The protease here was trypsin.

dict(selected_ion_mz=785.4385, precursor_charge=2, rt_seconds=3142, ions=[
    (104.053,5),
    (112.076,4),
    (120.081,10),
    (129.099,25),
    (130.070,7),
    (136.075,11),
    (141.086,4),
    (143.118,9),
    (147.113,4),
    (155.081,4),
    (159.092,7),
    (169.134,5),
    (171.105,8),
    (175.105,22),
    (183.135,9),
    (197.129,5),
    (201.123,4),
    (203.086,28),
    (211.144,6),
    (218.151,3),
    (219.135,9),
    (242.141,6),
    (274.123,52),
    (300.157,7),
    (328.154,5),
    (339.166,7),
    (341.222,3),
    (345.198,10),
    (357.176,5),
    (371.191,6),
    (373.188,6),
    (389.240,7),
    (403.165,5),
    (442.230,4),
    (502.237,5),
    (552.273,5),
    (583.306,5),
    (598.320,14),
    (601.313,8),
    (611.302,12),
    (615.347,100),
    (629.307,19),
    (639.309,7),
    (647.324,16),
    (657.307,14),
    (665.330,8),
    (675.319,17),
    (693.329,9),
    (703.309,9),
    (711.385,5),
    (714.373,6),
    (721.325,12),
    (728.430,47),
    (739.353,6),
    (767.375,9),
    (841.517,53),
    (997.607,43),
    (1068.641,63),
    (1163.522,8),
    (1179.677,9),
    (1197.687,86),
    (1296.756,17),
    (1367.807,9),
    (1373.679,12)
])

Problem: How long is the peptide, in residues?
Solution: Its length is 14 residues.

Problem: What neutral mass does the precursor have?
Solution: Using (m/z − 1.00728) × 2, the mass is 1568.862 Da.

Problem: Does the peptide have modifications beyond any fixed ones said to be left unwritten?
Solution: Yes, report formylation on K7.

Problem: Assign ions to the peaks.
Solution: 615.347 [y5] | 728.430 [y6 +L] | 841.517 [y7 +L] | 997.607 [y8 +K[Formyl]] | 1068.641 [y9 +A] | 1197.687 [y10 +E] | 1296.756 [y11 +V] | 1367.807 [y12 +A] | 203.086 [b2 +MA] | 274.123 [b3 +A] | 373.188 [b4 +V] | 502.237 [b5 +E] | 598.320 [y5-NH3] | 1179.677 [y10-H2O] | 345.198 [a4] | 211.144 [internal-LP] | 300.157 [internal-AVE] | 328.154 [internal-PET] | 339.166 [internal-EAK[Formyl]-H2O] | 341.222 [internal-AK[Formyl]L] | 357.176 [internal-EAK[Formyl]] | 371.191 [internal-AAVE] | 104.053 [imm M]

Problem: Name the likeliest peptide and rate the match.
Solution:
* MAAVEAK[Formyl]LLPETLR (confidence 0.90)

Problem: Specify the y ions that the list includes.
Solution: y5, y6, y7, y8, y9, y10, y11 and y12.

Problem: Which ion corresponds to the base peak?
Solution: The m/z 615.347 peak is y5, meaning the last 5 residues (PETLR), charge 1+.

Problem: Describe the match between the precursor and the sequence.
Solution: Against the calculated m/z of 785.4371, the error is +1.8 ppm.